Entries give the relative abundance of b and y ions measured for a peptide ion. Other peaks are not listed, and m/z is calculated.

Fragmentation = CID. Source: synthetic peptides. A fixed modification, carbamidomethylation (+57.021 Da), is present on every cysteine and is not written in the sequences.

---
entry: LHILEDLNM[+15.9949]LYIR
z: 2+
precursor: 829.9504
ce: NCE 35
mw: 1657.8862
mz_values: [251.150, 288.203, 361.198, 364.234, 413.218, 451.266, 469.760, 477.318, 527.273, 548.279, 564.350, 606.361, 648.337, 686.352, 704.879, 711.386, 721.388, 742.895, 773.408, 825.429, 834.472, 938.513, 948.515, 1053.540, 1095.550, 1182.582, 1208.634, 1295.666, 1371.698, 1408.750, 1484.782]
intensity_values: [35.9, 10.7, 1.0, 69.7, 0.9, 34.2, 2.4, 22.0, 4.5, 1.3, 23.6, 35.0, 3.3, 10.9, 7.7, 18.4, 39.0, 7.2, 64.6, 1.6, 4.7, 39.8, 17.5, 71.6, 22.7, 83.5, 34.7, 100.0, 26.0, 86.7, 25.4]
label: ["b2", "y2", "b6++", "b3", "y6++", "y3", "y7++", "b4", "y8++", "b9++", "y4", "b5", "y10++", "b11++", "y11++", "y5", "b6", "b12++", "y12++", "y6", "b7", "y7", "b8", "y8", "b9", "y9", "b10", "y10", "b11", "y11", "b12"]

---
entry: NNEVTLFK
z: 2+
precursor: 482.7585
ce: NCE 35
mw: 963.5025
mz_values: [147.113, 229.093, 254.660, 294.181, 358.136, 368.716, 407.265, 425.737, 457.204, 508.313, 558.252, 607.381, 671.336, 736.424, 818.404, 850.467]
intensity_values: [7.4, 42.2, 0.3, 27.4, 33.6, 0.2, 15.3, 17.8, 38.4, 56.5, 4.3, 75.5, 6.4, 100.0, 10.6, 6.1]
label: ["y1", "b2", "y4++", "y2", "b3", "y6++", "y3", "y7++", "b4", "y4", "b5", "y5", "b6", "y6", "b7", "y7"]

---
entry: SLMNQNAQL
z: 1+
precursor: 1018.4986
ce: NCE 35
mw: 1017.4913
mz_values: [331.198, 332.164, 445.241, 446.207, 573.299, 574.265, 687.342, 688.308, 759.345, 818.383, 887.404, 931.467]
intensity_values: [0.5, 0.4, 4.9, 2.1, 9.7, 14.3, 33.0, 19.3, 71.2, 32.4, 100.0, 0.6]
label: ["y3", "b3", "y4", "b4", "y5", "b5", "y6", "b6", "b7", "y7", "b8", "y8"]

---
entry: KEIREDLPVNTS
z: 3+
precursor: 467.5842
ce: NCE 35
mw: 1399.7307
mz_values: [186.118, 207.098, 258.145, 264.169, 321.140, 371.229, 386.203, 420.209, 442.745, 491.272, 517.262, 527.330, 540.806, 572.304, 597.828, 630.346, 636.825, 648.351, 656.373, 745.373, 771.400, 874.415, 884.484, 981.536, 1030.516, 1080.605]
intensity_values: [0.2, 5.4, 3.2, 0.1, 2.2, 1.6, 8.7, 0.8, 18.1, 11.7, 1.3, 3.7, 51.8, 1.0, 47.4, 1.7, 1.6, 100.0, 0.7, 0.2, 0.8, 0.1, 1.6, 0.1, 0.1, 0.1]
label: ["b3++", "y2", "b2", "b4++", "y3", "b3", "b6++", "y4", "b7++", "b8++", "y5", "b4", "b9++", "y10++", "b10++", "y6", "y11++", "b11++", "b5", "y7", "b6", "y8", "b7", "b8", "y9", "b9"]

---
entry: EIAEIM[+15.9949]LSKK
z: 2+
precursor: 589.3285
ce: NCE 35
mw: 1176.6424
mz_values: [243.134, 275.208, 314.171, 362.240, 368.225, 432.747, 443.214, 468.265, 475.324, 516.276, 524.807, 556.298, 622.359, 703.333, 735.443, 816.417, 864.486, 903.449, 935.523, 1031.544, 1048.607]
intensity_values: [10.1, 5.9, 5.6, 11.1, 6.1, 6.1, 10.2, 100.0, 12.8, 0.1, 30.2, 5.0, 29.6, 3.9, 57.1, 6.0, 35.6, 7.9, 84.0, 12.5, 0.8]
label: ["b2", "y2", "b3", "y3", "y6++", "y7++", "b4", "y8++", "y4", "b9++", "y9++", "b5", "y5", "b6", "y6", "b7", "y7", "b8", "y8", "b9", "y9"]